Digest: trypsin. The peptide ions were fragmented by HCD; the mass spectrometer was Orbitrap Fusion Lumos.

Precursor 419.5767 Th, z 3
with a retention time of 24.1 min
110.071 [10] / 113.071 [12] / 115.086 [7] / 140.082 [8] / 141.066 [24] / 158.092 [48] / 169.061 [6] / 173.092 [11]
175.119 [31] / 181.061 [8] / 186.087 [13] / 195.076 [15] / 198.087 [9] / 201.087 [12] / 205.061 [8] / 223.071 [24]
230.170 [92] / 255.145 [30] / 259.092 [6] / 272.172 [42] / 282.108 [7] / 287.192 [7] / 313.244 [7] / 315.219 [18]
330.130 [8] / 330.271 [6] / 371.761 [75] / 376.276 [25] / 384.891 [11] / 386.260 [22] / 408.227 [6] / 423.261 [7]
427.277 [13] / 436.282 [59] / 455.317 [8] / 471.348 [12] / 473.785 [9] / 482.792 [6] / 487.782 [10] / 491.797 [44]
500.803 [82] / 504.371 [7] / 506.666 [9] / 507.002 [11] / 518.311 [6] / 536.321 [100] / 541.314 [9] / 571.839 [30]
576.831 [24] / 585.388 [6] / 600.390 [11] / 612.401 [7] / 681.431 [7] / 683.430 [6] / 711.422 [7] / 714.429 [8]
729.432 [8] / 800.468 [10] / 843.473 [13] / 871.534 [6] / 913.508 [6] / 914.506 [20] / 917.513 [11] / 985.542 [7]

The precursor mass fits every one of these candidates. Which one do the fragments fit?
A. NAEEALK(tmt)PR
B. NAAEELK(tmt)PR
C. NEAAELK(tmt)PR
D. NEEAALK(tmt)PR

B (NAAEELK(tmt)PR). Count the b and y ions that match: 8 for A, 10 for B, 7 for C and 6 for D.

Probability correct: 0.99
Peak identities: 158.092 (a_2+), 169.061 (b_2-NH3+), 173.092 (int. AE-CO), 175.119 (y_1+), 186.087 (b_2+), 201.087 (int. AE), 230.170 (tag ion), 255.145 (y_2-NH3+), 259.092 (int. EE), 272.172 (y_2+), 315.219 (y_3++), 330.130 (int. AEE), 371.761 (y_4++), 427.277 (y_5-H2O++), 436.282 (y_5++), 455.317 (int. K(tmt)P), 471.348 (int. LK(tmt)), 491.797 (y_6-H2O++), 500.803 (y_6++), 536.321 (y_7++), 571.839 (y_8++), 600.390 (int. ELK(tmt)), 612.401 (y_3-NH3+), 729.432 (int. EELK(tmt)), 985.542 (b_7+)